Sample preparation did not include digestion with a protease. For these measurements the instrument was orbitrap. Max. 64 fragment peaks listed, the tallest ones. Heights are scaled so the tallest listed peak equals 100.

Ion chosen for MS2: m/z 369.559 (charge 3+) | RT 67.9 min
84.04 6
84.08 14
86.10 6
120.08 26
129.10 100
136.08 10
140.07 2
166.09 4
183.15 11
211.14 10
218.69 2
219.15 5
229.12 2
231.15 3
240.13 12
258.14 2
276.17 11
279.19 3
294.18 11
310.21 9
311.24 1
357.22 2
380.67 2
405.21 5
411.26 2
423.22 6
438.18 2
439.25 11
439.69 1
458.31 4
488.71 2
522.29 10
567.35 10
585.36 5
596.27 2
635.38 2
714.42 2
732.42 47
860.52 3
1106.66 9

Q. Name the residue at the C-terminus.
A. Phenylalanine, i.e. F.

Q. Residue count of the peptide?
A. Its length is 9 residues.

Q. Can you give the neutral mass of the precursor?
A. It comes to 1105.655 Da, via (m/z − 1.00728) × 3.

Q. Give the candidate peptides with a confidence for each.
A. VFKPIVEKF
Probability correct: 99%

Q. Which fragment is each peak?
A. 166.09: y1 | 294.18: y2 | 423.22: y3 | 522.29: y4 | 635.38: y5 | 732.42: y6 | 860.52: y7 | 585.36: b5 | 276.17: y2-H2O | 405.21: y3-H2O | 714.42: y6-H2O | 219.15: a2 | 1106.66: precursor | 310.21: internal PIV | 439.25: internal PIVE | 567.35: internal PIVEK | 84.04: Imm-E-H2O | 84.08: Imm-K-NH3 | 86.10: Imm-L/I | 120.08: Imm-F

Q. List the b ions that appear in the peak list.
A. b5.

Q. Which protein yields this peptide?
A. RNA 3'-terminal phosphate cyclase (RTCA, O00442), residues 139 to 147.

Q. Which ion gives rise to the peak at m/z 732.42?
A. That's y6 at m/z 732.42, in other words the last 6 residues (PIVEKF), charge 1+.